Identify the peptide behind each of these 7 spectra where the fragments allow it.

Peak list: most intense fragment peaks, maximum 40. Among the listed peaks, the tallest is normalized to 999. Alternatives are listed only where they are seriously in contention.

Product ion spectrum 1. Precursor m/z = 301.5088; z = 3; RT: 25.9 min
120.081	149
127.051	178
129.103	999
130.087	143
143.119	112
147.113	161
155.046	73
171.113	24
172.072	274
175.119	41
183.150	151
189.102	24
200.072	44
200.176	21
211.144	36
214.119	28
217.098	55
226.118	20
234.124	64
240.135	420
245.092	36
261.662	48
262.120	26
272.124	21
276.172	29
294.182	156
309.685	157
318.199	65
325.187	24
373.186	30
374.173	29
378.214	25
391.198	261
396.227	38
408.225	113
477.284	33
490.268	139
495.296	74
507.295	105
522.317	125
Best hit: N(-nh3)GIKVNFK, low, 45% / NGIKVN(-nh3)FK, very low, 25%
Peak labels for the first candidate: {"129.103": "y1-H2O+", "240.135": "a3+", "391.198": "y3-NH3+", "127.051": "a2+", "147.113": "y1+", "309.685": "y5-NH3++", "294.182": "y2+", "120.081": "imm(F)", "130.087": "y1-NH3+", "490.268": "y4-NH3+", "408.225": "y3+", "143.119": "int GI-CO", "507.295": "y4+", "495.296": "b5+", "155.046": "b2+", "318.199": "y5++", "234.124": "int NF-CO", "396.227": "b4+", "477.284": "b5-H2O+", "276.172": "y2-H2O+", "214.119": "int VN", "262.120": "int NF", "378.214": "b4-H2O+", "171.113": "int GI"}

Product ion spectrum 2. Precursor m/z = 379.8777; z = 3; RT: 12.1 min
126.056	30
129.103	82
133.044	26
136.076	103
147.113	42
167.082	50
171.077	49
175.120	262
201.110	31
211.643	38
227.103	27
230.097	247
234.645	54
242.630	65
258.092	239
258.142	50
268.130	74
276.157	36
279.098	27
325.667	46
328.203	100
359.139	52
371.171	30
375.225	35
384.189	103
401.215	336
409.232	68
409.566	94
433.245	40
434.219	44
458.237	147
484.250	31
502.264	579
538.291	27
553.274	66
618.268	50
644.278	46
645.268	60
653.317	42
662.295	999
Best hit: KKIN(deam)DYVEK, fairly high, 85%
From protein: Alpha-1-antiproteinase (SERPINA1, P34955); Residues the ladder does not order: I3-N4
Peak labels: {"136.076": "imm(Y)", "129.103": "b2++", "234.645": "b4-NH3++", "147.113": "y1+", "653.317": "y5+", "276.157": "y2+", "375.225": "y3+", "538.291": "y4+"}

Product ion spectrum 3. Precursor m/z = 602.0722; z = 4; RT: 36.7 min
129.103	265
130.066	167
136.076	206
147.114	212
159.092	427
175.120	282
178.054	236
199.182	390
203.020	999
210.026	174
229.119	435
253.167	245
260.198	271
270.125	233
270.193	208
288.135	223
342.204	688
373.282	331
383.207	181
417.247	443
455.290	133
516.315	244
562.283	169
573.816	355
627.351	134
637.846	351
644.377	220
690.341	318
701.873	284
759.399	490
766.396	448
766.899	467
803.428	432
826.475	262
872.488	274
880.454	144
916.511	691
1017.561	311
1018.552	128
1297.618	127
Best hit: LRPPPARTPC(cam)QQELDQVLER at M+2, high, 99%
From protein: Insulin-like growth factor-binding protein 2 (IGFBP2, P18065); Residues the ladder does not order: L1-R2, P3-C10, L18-E19
Peak labels: {"342.204": "int VLE", "759.399": "y6+", "766.899": "b13++ isotope", "766.396": "b13++", "417.247": "y3+", "573.816": "b10++", "637.846": "b11++", "701.873": "b12++", "175.120": "y1+", "872.488": "y7+", "253.167": "b2-NH3+", "516.315": "y4+", "644.377": "y5+", "270.193": "b2+", "880.454": "b15++", "627.351": "y5-NH3+"}

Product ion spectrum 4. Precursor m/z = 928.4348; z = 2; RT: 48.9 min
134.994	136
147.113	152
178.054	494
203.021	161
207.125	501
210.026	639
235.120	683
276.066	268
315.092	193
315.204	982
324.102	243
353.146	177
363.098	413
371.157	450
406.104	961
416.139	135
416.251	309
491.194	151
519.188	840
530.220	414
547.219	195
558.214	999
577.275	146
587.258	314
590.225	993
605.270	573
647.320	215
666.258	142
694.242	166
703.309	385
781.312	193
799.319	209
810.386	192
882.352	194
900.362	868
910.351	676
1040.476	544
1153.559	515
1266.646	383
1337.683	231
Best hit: (carb)-SC(cam)DLALLETYC(cam)ATPAK, fairly high, 90%
From protein: Insulin-like growth factor 2 (IGF2, P01344); Residues the ladder does not order: S1-D3, E8-T9, C11-A12, P14-A15
Peak labels: {"590.225": "b5+", "315.204": "y3+", "406.104": "b3+", "519.188": "b4+", "1040.476": "y9+", "1153.559": "y10+", "703.309": "b6+", "1266.646": "y11+", "416.251": "y4+", "276.066": "int C(cam)D", "324.102": "int YC(cam)", "1337.683": "y12+", "647.320": "y6+", "810.386": "y7+", "147.113": "y1+", "491.194": "a4+"}

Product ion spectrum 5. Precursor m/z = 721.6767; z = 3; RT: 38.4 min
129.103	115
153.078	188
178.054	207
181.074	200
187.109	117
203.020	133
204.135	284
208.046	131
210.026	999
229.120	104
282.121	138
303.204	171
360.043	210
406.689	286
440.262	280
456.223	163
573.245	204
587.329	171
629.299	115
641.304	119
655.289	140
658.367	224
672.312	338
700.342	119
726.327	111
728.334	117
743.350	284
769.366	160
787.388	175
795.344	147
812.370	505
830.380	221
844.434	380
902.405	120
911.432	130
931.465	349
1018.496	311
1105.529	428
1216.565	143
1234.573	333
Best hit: (carb)-HTFSGVASVESSSGEAFHVGK, fairly high, 85%
From protein: Alpha-2-HS-glycoprotein (AHSG, P12763); Residues the ladder does not order: F3-G5, G14-E15, G20-K21
Peak labels: {"812.370": "b8-H2O+", "1105.529": "y11+", "844.434": "y8+", "931.465": "y9+", "672.312": "b6+", "1234.573": "y12+", "1018.496": "y10+", "406.689": "b8-H2O++", "204.135": "y2+", "743.350": "b7+", "440.262": "y4+", "658.367": "y6+", "830.380": "b8+", "573.245": "b5+", "181.074": "b1+", "153.078": "a1+", "303.204": "y3+", "587.329": "y5+", "456.223": "b9-H2O++", "1216.565": "y12-H2O+", "282.121": "b2+", "911.432": "b9-H2O+", "187.109": "y2-NH3+", "129.103": "y1-H2O+", "229.120": "int VE"}

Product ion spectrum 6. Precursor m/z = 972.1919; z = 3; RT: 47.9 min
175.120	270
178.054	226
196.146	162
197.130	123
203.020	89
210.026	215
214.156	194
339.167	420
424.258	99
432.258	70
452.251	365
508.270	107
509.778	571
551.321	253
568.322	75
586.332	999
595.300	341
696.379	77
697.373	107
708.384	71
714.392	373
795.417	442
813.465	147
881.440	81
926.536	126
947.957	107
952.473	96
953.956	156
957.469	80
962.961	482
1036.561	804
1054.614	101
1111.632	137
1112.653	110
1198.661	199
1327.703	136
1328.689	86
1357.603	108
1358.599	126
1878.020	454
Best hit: none found

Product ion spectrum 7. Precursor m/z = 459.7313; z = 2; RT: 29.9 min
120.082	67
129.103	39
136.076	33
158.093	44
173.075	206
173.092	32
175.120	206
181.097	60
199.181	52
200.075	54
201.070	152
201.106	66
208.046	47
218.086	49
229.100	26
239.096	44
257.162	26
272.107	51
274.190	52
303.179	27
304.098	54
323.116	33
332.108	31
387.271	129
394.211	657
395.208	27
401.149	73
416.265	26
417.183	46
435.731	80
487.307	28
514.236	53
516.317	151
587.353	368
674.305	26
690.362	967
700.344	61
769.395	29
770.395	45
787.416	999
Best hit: MPCAELVR, high, 99%
From protein: Insulin-like growth factor-binding protein 2 (IGFBP2, P18065); Residues the ladder does not order: none
Peak labels: {"787.416": "y7+", "690.362": "y6+", "394.211": "y7++", "587.353": "y5+", "173.075": "int PC-CO", "175.120": "y1+", "201.070": "int PC", "516.317": "y4+", "387.271": "y3+", "401.149": "int PCAE", "201.106": "a2+", "304.098": "int CAE", "514.236": "int PCAEL", "274.190": "y2+", "272.107": "int PCA", "417.183": "int CAEL", "770.395": "y7-NH3+", "158.093": "y1-NH3+", "332.108": "b3+", "769.395": "y7-H2O+", "257.162": "y2-NH3+", "229.100": "b2+"}

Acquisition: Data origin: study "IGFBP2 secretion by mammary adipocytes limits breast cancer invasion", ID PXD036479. Taxon: Homo sapiens. Sample details: material: conditioned medium; extract: GFP-trap immunoprecipitation after DTBP cross-linking. Proteolysis: trypsin. Instrument and fragmentation method: Q Exactive HF, HCD.